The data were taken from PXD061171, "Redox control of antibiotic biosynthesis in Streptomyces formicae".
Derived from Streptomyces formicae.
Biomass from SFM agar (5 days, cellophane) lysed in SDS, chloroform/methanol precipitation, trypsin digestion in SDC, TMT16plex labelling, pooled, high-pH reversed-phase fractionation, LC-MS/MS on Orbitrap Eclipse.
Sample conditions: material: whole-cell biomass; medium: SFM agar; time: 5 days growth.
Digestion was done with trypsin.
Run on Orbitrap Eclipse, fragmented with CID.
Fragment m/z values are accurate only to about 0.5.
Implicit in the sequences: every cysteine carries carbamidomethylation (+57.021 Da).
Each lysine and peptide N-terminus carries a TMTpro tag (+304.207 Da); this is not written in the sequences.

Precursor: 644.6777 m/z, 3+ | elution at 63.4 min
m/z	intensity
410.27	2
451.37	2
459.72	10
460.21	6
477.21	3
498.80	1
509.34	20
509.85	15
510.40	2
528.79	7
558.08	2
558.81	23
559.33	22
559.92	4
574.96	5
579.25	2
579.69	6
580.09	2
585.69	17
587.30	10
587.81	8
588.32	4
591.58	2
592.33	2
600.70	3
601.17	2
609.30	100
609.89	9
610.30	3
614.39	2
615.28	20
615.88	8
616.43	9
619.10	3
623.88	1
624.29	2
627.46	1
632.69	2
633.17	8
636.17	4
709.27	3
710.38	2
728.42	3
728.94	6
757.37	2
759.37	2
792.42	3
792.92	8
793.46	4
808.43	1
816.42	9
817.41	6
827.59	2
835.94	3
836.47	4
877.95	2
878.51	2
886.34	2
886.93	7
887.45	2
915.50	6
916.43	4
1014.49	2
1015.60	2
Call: HYDVVVVGGGPAGASTAA 0.99
Elemental formula: C79[13C]7H135N21[15N]2O27
Mass error: +2.0 ppm
Bonds covered: 8 of 17
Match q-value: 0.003
Protein: FAD-binding protein (KY5_6674, A0A291QJE3)
Location: 7-24
Measured neutral mass: 1931.011 Da
Peaks accounted for: b5 2+ (459.72), y6 (477.21), b6 2+ (509.34), b7 2+ (558.81), b8 2+ (587.81), b9 2+ (615.88), b12 2+ (728.42), b14 2+ (792.42), y11 (816.42), y11 13C (817.41), b15 2+ (835.94), y12 (915.50), y12 13C (916.43), y13 (1014.49), y13 13C (1015.60)